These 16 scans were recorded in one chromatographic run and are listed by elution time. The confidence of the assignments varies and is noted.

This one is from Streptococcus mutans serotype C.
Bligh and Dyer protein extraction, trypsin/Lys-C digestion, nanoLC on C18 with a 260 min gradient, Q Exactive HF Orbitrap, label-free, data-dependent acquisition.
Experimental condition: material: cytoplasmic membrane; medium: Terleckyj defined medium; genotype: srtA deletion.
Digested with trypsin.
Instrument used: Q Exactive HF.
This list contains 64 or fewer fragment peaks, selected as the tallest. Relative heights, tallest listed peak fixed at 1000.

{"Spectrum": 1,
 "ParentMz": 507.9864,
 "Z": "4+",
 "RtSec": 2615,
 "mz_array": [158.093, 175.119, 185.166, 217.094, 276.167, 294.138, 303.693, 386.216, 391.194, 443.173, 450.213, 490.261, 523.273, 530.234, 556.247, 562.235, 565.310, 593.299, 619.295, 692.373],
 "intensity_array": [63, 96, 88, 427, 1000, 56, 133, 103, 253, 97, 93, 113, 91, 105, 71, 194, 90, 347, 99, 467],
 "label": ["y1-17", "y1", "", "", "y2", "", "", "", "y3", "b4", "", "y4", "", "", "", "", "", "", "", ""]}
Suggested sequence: SM[+15.9949]HALEEGKYTFEVDTR [0.90]
Intensity explained: 41%

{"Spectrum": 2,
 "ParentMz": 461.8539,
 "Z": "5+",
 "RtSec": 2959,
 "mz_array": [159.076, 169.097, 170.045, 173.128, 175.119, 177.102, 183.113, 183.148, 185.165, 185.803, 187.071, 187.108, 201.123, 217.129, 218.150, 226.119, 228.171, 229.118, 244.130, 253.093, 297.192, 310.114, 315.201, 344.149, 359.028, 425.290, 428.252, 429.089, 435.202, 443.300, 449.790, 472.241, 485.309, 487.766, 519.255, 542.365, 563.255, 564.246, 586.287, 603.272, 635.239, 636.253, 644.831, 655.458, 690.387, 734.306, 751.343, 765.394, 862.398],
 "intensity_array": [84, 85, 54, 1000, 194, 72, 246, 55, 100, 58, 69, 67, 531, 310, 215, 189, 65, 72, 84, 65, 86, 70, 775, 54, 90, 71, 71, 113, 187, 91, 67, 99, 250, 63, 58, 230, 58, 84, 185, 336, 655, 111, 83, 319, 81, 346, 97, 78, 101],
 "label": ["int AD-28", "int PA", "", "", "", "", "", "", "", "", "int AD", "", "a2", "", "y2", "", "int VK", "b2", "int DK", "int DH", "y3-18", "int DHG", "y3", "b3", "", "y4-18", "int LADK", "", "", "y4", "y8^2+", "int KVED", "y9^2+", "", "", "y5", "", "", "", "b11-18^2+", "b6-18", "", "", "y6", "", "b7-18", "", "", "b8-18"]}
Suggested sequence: EVDHGDVKVEDLADKIVKPAK [0.90]
Intensity explained: 57%

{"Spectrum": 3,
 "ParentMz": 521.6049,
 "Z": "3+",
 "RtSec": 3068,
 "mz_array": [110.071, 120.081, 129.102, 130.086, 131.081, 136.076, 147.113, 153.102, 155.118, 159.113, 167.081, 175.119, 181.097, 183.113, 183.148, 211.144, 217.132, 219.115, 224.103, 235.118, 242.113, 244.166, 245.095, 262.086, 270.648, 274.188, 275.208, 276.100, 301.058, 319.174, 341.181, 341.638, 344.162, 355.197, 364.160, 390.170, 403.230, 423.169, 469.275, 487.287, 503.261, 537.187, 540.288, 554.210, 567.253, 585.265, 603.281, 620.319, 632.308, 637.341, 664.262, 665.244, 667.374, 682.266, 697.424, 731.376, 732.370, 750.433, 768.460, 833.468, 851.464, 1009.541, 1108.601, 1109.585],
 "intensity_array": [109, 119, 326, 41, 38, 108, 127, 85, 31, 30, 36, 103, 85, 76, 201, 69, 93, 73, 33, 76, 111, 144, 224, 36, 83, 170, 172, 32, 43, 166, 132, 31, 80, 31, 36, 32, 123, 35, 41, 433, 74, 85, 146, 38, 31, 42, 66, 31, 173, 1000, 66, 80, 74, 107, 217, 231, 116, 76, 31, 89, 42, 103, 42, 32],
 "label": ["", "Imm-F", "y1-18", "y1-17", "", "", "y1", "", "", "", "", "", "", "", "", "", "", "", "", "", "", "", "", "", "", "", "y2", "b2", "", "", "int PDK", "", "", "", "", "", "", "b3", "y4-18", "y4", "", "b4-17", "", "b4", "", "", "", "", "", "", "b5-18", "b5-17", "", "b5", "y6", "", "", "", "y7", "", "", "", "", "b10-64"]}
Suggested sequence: QM[+15.9949]FMQLAPIPDKK [0.95]; else QMFM[+15.9949]QLAPIPDKK [0.05]
The doubt is over which residue is modified.
Intensity explained: 30%
Looks chimeric with: KNM[+15.9949]IEVPM[+15.9949]VGTTIPHEVR, 4+, precursor 521.52. Ions: y1 175.12, y2 274.19, y3 403.23, b4 503.26, y4 540.29, b5 632.31, y5 637.34, b6 731.38, y9 1009.54

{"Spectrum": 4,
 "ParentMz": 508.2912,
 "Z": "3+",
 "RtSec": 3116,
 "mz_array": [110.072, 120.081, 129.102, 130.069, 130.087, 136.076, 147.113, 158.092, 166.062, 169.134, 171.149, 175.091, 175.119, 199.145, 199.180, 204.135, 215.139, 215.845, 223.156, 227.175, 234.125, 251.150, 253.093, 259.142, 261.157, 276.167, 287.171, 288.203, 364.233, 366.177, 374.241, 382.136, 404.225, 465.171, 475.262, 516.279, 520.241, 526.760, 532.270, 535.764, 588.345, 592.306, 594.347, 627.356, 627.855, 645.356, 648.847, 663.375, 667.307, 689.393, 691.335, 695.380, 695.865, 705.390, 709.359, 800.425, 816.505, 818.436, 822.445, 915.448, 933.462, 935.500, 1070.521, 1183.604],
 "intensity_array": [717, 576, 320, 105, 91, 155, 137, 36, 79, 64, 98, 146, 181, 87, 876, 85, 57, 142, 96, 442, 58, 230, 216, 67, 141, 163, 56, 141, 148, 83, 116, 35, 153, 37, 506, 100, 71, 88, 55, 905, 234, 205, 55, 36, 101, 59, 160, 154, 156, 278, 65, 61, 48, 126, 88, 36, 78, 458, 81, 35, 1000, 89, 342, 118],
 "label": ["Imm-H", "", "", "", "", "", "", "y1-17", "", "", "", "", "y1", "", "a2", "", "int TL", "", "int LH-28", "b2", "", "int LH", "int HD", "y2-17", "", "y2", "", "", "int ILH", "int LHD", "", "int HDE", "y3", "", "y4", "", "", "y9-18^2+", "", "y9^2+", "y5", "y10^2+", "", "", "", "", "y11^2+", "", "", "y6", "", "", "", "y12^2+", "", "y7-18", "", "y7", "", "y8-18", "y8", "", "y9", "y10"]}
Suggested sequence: ILILHDETLAQTR [0.99]
Intensity explained: 67%

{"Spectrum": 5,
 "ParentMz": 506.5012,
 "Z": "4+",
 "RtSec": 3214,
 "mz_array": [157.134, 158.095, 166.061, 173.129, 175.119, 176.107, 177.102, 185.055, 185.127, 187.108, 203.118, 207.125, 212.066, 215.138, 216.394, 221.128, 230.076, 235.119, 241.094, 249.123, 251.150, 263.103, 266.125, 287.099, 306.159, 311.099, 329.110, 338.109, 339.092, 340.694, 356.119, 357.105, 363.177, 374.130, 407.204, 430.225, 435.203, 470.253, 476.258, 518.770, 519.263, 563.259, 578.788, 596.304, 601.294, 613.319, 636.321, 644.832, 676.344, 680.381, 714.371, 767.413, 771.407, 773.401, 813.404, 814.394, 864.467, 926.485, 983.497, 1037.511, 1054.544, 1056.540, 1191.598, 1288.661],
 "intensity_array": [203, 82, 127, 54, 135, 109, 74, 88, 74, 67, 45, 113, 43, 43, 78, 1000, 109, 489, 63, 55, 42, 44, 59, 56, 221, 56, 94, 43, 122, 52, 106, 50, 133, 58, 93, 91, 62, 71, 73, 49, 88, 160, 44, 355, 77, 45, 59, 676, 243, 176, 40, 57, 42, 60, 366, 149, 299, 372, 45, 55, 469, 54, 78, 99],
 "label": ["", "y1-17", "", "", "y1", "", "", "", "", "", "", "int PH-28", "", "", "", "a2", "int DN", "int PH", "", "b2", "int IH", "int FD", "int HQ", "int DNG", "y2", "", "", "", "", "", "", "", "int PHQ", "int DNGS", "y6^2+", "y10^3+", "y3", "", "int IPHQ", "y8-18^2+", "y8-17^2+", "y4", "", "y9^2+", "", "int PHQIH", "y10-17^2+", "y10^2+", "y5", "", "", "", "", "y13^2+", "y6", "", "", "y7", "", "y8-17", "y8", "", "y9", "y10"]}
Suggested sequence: TFDNGSIPHQIHLQEMR [0.99]
Intensity explained: 70%

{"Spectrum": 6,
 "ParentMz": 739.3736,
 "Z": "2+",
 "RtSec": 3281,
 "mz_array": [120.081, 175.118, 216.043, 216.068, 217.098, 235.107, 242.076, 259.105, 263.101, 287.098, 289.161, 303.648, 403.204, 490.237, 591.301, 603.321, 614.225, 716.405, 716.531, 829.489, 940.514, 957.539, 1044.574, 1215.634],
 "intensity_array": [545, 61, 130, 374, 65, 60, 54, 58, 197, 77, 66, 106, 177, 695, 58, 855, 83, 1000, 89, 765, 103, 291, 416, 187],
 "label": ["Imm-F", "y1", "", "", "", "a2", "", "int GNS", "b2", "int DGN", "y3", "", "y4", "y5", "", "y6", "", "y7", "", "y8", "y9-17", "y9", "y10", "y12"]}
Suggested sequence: FDGNSQLLLSNGGR [0.99]
Intensity explained: 85%

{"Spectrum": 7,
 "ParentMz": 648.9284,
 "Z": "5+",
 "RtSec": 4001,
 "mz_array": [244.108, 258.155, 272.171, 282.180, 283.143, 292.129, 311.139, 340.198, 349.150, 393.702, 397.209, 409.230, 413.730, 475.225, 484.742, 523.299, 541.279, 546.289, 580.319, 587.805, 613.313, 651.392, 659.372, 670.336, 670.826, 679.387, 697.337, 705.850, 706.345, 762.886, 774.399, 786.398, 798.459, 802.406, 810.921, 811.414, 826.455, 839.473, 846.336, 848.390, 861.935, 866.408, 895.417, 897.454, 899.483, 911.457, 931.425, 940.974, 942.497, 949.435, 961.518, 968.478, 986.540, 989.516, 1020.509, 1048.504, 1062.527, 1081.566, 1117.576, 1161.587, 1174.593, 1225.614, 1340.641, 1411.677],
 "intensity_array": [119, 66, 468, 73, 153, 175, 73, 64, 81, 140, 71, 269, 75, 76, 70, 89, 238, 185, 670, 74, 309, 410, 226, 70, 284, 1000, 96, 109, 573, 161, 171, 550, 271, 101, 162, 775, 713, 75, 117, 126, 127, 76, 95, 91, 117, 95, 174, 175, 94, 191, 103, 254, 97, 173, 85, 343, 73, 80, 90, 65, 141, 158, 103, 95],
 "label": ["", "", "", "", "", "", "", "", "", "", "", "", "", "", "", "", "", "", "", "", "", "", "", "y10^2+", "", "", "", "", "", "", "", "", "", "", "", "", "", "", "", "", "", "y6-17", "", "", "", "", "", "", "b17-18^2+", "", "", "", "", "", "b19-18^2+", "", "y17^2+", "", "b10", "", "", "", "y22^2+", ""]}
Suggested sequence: MITSKDNLTLIFVHAC[+57.0215]GVGNWMWYKQK [0.60]; else another sequence or form [0.40]

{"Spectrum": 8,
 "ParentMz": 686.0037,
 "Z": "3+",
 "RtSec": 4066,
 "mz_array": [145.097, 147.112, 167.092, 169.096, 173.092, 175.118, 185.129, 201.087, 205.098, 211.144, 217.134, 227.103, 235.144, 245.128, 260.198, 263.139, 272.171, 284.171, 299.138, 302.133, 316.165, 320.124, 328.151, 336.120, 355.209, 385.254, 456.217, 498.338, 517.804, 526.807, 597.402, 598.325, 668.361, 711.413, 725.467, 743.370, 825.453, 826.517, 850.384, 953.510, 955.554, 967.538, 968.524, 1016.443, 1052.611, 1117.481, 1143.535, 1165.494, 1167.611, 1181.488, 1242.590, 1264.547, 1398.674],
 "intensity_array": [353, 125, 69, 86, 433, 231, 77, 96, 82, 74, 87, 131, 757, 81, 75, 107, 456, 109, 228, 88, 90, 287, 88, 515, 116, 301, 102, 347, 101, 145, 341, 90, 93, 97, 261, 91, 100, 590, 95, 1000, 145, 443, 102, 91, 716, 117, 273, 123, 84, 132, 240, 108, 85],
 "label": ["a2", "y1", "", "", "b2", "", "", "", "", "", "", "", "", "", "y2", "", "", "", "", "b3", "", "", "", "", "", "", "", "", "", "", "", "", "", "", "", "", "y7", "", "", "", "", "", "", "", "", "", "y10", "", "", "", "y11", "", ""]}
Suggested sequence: TAEAGLDGVVC[+57.0215]SAHEVEAIK [0.90]
Intensity explained: 15%
Looks chimeric with: FGDPETQVILPR, 2+, precursor 686.37. Ions: y1 175.12, b2 205.10, y2 272.17, b3 320.12, y3 385.25, y4 498.34, y6 725.47, y7 826.52, y8 955.55, y9 1052.61

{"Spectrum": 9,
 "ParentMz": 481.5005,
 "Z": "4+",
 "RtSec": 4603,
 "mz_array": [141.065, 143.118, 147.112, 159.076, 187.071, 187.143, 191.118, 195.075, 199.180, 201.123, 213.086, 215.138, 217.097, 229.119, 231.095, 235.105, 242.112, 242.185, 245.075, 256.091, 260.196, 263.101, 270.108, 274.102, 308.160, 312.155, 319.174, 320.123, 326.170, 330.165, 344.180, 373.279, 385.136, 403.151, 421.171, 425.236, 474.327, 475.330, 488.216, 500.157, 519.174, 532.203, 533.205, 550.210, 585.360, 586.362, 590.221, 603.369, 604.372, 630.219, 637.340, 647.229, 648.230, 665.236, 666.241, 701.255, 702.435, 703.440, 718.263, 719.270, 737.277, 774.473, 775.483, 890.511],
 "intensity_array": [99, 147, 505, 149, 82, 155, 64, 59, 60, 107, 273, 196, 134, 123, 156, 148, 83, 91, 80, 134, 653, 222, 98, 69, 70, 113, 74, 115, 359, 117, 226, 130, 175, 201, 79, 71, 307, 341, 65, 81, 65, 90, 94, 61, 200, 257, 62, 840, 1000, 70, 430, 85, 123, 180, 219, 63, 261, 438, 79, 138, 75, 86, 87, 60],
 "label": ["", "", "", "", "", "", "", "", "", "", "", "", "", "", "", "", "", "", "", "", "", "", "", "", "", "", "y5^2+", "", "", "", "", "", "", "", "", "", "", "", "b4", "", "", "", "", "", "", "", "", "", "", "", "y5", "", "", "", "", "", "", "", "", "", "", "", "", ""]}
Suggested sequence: NMIEVPMVGTTIPHEVR [0.60]; else another sequence or form [0.40]
Looks chimeric with: FDGTEDAVETIIK, 3+, precursor 479.91. Ions: y1 147.11, y2 260.20, b2 263.10, b3 320.12, y3 373.28, b4 421.17, y4 474.33, y5 603.37, y6 702.44

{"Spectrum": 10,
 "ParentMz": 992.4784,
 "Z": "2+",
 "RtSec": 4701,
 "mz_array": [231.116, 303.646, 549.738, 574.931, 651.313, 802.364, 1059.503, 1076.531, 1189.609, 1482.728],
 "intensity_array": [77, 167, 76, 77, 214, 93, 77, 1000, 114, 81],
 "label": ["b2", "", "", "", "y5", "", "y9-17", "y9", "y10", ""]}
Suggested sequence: VMGSQEYIPNTINFDQK [0.90]
Intensity explained: 75%

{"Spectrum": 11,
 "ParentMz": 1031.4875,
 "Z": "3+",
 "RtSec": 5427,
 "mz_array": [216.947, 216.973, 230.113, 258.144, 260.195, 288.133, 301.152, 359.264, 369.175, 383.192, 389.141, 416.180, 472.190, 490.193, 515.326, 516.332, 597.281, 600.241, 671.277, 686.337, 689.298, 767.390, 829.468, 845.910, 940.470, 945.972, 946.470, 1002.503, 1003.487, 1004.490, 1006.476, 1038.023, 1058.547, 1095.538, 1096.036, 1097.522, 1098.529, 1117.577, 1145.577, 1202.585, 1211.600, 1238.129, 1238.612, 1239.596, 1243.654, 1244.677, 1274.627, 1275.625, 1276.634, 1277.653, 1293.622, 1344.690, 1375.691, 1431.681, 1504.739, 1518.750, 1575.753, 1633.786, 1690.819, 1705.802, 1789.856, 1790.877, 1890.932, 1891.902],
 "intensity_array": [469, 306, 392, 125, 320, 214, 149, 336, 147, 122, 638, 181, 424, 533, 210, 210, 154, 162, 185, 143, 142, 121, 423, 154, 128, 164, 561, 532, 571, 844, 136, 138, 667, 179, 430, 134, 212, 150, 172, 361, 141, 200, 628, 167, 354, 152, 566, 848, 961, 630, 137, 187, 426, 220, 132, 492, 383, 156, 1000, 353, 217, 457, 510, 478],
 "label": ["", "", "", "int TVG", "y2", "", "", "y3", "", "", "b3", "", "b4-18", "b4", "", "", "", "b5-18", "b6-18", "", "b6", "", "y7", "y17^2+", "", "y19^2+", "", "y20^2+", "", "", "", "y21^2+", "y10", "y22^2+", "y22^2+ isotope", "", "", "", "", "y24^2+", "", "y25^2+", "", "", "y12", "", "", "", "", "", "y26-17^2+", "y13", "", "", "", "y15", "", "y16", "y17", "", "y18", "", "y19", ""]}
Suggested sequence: SDWTQADVDALTVGDSSTGKGGDNLNEVLK [0.90]
Intensity explained: 43%

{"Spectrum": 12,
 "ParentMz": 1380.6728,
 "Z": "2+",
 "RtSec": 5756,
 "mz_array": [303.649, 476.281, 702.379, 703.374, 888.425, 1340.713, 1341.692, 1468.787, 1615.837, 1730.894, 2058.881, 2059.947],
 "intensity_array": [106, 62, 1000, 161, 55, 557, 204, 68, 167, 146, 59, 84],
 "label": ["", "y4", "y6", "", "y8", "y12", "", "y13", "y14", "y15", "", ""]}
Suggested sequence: TAQSWDNQVDFKPLLEADPEITSR [0.90]
Intensity explained: 77%

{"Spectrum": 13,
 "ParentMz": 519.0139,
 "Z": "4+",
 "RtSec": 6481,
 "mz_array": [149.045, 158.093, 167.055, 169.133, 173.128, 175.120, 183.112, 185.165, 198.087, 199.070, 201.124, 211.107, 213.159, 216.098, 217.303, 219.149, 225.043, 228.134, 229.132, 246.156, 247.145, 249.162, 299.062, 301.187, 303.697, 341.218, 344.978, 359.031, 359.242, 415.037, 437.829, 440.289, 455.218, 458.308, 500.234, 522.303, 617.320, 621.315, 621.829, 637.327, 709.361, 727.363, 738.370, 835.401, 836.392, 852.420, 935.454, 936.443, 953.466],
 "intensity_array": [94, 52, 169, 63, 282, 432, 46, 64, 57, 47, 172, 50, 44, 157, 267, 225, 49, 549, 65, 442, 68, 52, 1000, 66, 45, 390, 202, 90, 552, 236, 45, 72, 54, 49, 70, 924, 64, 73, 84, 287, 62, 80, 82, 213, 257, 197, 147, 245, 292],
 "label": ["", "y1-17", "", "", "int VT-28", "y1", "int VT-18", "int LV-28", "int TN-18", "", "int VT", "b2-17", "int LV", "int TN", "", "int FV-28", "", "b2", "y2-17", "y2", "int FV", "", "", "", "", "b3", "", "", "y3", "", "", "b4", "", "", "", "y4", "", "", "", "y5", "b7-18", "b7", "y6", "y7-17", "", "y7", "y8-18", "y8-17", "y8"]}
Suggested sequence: VQLVGDDFFVTNTDYLAR [0.99]
Intensity explained: 67%

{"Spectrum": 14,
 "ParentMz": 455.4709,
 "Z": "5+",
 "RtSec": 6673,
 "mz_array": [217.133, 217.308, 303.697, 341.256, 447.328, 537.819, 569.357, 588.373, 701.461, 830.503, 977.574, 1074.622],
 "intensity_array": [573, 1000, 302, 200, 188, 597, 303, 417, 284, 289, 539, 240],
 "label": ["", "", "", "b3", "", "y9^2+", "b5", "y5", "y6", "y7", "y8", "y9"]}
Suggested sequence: KIVLDVDGVFLPFELTAIKR [0.90]
Intensity explained: 58%

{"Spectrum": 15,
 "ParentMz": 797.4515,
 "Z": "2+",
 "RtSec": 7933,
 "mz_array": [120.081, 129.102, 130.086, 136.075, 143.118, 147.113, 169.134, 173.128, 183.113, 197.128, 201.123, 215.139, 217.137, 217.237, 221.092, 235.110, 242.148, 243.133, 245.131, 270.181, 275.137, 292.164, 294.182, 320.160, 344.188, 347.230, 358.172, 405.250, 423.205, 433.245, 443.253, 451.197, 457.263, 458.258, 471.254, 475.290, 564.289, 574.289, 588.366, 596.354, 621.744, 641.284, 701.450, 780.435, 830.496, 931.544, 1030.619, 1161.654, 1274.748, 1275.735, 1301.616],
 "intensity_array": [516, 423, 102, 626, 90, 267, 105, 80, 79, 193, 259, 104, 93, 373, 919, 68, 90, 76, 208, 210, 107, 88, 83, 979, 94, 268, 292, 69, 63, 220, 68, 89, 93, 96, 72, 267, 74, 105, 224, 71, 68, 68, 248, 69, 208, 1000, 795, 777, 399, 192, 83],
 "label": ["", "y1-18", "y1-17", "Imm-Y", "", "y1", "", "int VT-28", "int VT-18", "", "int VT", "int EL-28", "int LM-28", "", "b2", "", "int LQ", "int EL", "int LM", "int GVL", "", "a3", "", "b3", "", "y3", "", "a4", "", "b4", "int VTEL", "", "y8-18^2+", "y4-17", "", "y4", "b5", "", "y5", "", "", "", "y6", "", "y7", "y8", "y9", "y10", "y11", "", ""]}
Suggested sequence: YGVLMVTELLQSLK [0.99]
Intensity explained: 77%

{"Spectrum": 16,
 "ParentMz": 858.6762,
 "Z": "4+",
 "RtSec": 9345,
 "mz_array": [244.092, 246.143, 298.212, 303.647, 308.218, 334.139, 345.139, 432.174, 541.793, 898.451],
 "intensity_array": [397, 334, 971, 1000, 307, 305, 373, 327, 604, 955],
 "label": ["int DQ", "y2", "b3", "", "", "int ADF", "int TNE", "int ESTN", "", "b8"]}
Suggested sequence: ILAIEDQDLAAALADFAEEQGKIAEESTNELN [0.60]; else another sequence or form [0.40]